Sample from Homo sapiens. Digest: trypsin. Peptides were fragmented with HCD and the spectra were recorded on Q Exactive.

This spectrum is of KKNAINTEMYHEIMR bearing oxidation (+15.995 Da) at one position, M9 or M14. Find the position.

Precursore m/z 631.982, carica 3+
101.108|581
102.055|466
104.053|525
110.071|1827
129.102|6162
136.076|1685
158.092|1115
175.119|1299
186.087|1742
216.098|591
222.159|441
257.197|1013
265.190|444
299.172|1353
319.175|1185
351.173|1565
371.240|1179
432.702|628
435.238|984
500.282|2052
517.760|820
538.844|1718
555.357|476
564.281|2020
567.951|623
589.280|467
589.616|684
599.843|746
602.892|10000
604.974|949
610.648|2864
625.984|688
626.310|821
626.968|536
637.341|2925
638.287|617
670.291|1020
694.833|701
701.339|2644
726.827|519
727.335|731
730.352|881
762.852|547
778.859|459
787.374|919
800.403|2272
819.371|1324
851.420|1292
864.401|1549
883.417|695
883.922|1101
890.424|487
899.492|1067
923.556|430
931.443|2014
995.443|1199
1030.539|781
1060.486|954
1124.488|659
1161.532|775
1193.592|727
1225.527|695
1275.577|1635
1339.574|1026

The modified residue is M14: KKNAINTEMYHEIM[Oxidation]R. Checked against y5²⁺ at 351.173, y4 at 564.281 and y5 at 701.339: M14 fits, no fit for M9.

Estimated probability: 99%
Ions assigned:
m/z 101.108: a1
m/z 102.055: immonium E
m/z 104.053: immonium M
m/z 110.071: immonium H
m/z 129.102: b2²⁺
m/z 136.076: immonium Y
m/z 158.092: y1-NH3
m/z 175.119: y1
m/z 186.087: internal-NA
m/z 216.098: internal-NT
m/z 257.197: b2
m/z 299.172: internal-NAI
m/z 319.175: y5-CH4SO²⁺
m/z 351.173: y5²⁺
m/z 371.240: b3
m/z 432.702: y6²⁺
m/z 435.238: y3
m/z 500.282: y4-CH4SO
m/z 555.357: b5
m/z 564.281: y4
m/z 589.280: y14³⁺
m/z 589.616: y14³⁺ 13C
m/z 610.648: prec-CH4SO³⁺
m/z 625.984: prec-H2O³⁺
m/z 626.310: prec-NH3³⁺
m/z 637.341: y5-CH4SO
m/z 638.287: y10-CH4SO²⁺
m/z 670.291: y10²⁺
m/z 694.833: y11-CH4SO²⁺
m/z 701.339: y5
m/z 726.827: y11²⁺
m/z 727.335: y11²⁺ 13C
m/z 730.352: b12²⁺
m/z 787.374: y13-CH4SO²⁺
m/z 800.403: y6-CH4SO
m/z 819.371: y13²⁺
m/z 851.420: y14-CH4SO²⁺
m/z 864.401: y6
m/z 883.417: y14²⁺
m/z 883.922: y14²⁺ 13C
m/z 899.492: b8
m/z 931.443: y7-CH4SO
m/z 995.443: y7
m/z 1030.539: b9
m/z 1060.486: y8-CH4SO
m/z 1124.488: y8
m/z 1161.532: y9-CH4SO
m/z 1193.592: b10
m/z 1225.527: y9
m/z 1275.577: y10-CH4SO
m/z 1339.574: y10